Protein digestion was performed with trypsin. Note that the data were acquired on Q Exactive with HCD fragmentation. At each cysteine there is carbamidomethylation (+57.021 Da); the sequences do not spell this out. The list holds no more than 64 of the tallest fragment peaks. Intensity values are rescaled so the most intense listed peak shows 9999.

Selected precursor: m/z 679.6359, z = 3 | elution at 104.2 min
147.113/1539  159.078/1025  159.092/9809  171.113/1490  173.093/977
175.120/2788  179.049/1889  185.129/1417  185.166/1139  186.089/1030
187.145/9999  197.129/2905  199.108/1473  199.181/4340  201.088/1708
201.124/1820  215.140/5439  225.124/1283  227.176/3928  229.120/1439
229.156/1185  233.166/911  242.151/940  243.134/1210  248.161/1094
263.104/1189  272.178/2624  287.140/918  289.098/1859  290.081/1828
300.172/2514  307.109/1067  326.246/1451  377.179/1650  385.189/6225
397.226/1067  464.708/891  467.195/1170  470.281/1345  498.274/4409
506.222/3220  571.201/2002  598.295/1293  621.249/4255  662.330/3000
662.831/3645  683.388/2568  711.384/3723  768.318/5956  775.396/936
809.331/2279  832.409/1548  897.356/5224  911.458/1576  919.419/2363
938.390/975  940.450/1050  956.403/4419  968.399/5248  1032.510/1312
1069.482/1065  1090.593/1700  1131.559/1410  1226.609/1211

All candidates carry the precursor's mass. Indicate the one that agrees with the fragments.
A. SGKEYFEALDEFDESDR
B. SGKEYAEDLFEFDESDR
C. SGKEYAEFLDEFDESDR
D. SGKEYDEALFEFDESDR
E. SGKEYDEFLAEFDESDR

E, sequence SGKEYDEFLAEFDESDR.

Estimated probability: 99%
Identified fragments:
y1	175.120
y3	377.179
y4	506.222
y5	621.249
y6	768.318
b7	809.331
y7	897.356
b8-18	938.390
b8	956.403
y8	968.399
b9	1069.482